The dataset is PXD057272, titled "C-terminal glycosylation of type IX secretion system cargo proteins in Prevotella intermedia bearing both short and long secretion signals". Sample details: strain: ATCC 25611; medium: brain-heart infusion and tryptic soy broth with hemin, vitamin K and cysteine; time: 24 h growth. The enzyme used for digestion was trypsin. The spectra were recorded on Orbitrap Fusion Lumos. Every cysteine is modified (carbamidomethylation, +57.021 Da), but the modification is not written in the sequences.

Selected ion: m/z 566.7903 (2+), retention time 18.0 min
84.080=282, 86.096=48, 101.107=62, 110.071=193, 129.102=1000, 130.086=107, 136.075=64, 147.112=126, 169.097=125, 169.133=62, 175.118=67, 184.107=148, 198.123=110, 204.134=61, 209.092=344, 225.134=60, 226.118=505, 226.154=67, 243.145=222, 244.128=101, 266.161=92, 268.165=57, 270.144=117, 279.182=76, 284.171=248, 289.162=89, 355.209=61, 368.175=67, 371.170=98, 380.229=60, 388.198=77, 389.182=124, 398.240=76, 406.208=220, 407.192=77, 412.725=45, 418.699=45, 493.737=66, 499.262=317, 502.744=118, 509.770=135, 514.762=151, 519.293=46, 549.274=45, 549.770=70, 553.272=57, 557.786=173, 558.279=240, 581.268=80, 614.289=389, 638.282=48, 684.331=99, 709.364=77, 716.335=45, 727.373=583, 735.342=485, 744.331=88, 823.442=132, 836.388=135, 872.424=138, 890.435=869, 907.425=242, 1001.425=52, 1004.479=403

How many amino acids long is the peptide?
The peptide is 10 residues long.

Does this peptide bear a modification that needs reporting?
No modifications to list.

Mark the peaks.
175.118 y1+, 289.162 y2+, 581.268 y4+, 735.342 y6+, 368.175 y6++, 836.388 y7+, 418.699 y7++, 907.425 y8+, 1004.479 y9+, 502.744 y9++, 226.154 b2+, 398.240 b4+, 493.737 y9-H2O++, 279.182 b3-H2O+, 380.229 b4-H2O+, 101.107 a1+, 557.786 precursor-H2O++, 558.279 precursor-NH3++, 270.144 PAT internal, 84.080 immonium K-NH3, 136.075 immonium Y

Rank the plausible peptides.
KPATPGYENR, probability 0.99
Apparently also in the isolation window: NKYIDGSAHK, charge 2, m/z 566.79; its peaks: 147.112 y1+, 243.145 b2+, 284.171 y2+, 355.209 y3+, 406.208 b3+, 499.262 y5+, 519.293 b4+, 614.289 y6+, 727.373 y7+, 890.435 y8+